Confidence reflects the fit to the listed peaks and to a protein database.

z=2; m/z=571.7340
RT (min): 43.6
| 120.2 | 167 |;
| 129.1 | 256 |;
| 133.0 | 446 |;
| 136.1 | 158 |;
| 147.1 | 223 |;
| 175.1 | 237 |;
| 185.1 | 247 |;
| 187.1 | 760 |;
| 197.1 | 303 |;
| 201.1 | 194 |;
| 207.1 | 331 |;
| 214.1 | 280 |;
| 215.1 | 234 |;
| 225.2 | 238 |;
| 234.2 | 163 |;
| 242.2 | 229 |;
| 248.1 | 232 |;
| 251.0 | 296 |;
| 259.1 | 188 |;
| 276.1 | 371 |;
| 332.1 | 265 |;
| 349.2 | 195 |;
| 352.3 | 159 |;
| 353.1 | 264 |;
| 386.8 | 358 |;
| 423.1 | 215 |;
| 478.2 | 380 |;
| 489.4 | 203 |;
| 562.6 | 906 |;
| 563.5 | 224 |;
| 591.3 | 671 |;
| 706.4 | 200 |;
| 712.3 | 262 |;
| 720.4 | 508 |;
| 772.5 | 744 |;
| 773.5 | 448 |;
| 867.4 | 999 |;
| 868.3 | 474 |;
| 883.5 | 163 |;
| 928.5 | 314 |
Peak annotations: 867.4 -> y6, 562.6 -> precursor-H2O++, 591.3 -> y4, 720.4 -> y5, 868.3 -> y6 13C, 478.2 -> y3, 276.1 -> b2, 332.1 -> y2-NH3, 175.1 -> y1, 248.1 -> a2, 423.1 -> b3, 349.2 -> y2, 120.2 -> immonium F
Ranked matches: {"DC[Carbamidomethyl]FELEC[Propionamide]R": "90%"}
Formula: C46H71N13O17S2 | Mass error: +0.2 ppm | Matched intensity: 42% | Precursor neutral mass: 1141.453 Da | Order not fixed by the main ion series: D1-C2

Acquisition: Digestion: trypsin. MS instrument: Orbitrap Fusion | fragmentation: HCD. Fragment tolerance: 0.5 m/z.